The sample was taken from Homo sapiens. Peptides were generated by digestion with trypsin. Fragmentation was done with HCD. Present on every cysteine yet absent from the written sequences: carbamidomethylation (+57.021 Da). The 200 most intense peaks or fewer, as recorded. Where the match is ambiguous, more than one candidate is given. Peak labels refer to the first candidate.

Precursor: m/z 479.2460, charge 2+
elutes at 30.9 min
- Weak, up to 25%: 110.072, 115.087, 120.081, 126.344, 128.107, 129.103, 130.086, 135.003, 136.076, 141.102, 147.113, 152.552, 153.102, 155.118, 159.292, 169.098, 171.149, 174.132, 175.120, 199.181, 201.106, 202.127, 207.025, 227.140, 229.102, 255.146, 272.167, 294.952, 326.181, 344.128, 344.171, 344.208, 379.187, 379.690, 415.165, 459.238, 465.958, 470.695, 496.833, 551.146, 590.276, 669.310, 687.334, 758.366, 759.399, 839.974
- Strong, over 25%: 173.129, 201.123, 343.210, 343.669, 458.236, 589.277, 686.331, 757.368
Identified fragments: 175.120 y1, 343.210 y3, 458.236 y4, 589.277 y5, 343.669 y6(2+), 757.368 y7, 379.187 y7(2+), 201.123 b2, 255.146 y2-17, 326.181 y3-17, 669.310 y6-17, 173.129 a2, 141.102 internal AP-28, 169.098 internal AP, 201.106 internal PM-28, 229.102 internal PM, 344.128 internal PMD, 415.165 internal APMD, 174.132 a2 13C, 202.127 b2 13C, 344.171 y6(2+) 13C, 379.690 y7(2+) 13C, 459.238 y4 13C, 590.276 y5 13C, 758.366 y7 13C
Proposed sequence: SLAPMDAPR 99%
Elemental formula: C40H68N12O13S | Matched intensity: 70% | Cleavages seen: 6 of 8 | Precursor neutral mass: 956.477 Da | Residues whose order the peaks leave open: S1-L2, A7-P8